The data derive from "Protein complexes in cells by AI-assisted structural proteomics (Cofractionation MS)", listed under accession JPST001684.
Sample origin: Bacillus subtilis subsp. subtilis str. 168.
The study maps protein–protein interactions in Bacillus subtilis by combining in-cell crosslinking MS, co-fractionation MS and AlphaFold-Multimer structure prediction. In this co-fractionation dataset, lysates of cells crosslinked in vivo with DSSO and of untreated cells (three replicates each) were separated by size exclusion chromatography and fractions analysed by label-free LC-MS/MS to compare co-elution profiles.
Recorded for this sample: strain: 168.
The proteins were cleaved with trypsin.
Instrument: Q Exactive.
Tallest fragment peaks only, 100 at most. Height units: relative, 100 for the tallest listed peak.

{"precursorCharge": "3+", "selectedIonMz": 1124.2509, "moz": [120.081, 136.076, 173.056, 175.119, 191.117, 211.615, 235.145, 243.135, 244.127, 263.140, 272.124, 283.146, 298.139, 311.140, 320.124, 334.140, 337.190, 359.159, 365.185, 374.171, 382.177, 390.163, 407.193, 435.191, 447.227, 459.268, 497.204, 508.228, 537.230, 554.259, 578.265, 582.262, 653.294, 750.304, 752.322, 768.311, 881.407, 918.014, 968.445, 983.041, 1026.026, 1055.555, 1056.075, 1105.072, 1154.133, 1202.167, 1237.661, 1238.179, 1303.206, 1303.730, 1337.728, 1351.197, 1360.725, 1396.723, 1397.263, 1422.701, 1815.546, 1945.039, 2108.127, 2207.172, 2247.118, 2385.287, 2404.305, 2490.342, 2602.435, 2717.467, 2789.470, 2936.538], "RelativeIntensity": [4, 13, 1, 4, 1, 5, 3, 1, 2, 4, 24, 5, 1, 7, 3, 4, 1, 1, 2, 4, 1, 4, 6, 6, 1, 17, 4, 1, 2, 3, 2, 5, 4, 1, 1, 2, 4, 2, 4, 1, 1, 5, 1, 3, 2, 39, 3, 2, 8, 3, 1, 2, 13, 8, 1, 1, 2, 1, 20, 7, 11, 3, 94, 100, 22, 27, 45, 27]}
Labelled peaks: y1 +R = 175.119, y4 +IGN = 459.268, y12 = 1337.728, y17++ = 918.014, y20 +GSE = 2108.127, y21 +V = 2207.172, y23++ +PV = 1202.167, y24 +S = 2490.342, y27 +ADL = 2789.470, y28 +F = 2936.538, b2 +GD = 173.056, b3 +V = 272.124, b4 +Y = 435.191, b5 +F = 582.262, b6 +A = 653.294, b7 +D = 768.311, b8 +L = 881.407, b9 +S = 968.445, y23-H2O = 2385.287, y26-NH3++ = 1351.197, b7-H2O = 750.304, a3 = 244.127, a4 = 407.193, a5 = 554.259, internal VY-CO = 235.145, internal VY = 263.140, internal YF-CO = 283.146, internal YF = 311.140, internal FAD = 334.140, internal YFA = 382.177, internal FADL = 447.227, internal YFAD = 497.204, Imm-F = 120.081, Imm-Y = 136.076
ID: GDVYFADLSPVVGSEQGGVRPVLVIQNDIGNR, 90%
Modifications: none | Mass error: -0.3 ppm | Share of listed intensity explained: 61% | Bonds covered: 14 of 31 | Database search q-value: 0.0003 | Protein match: Endoribonuclease EndoA (ndoA, P96622) | Position in protein: 6-37 | Protein's organism: Bacillus subtilis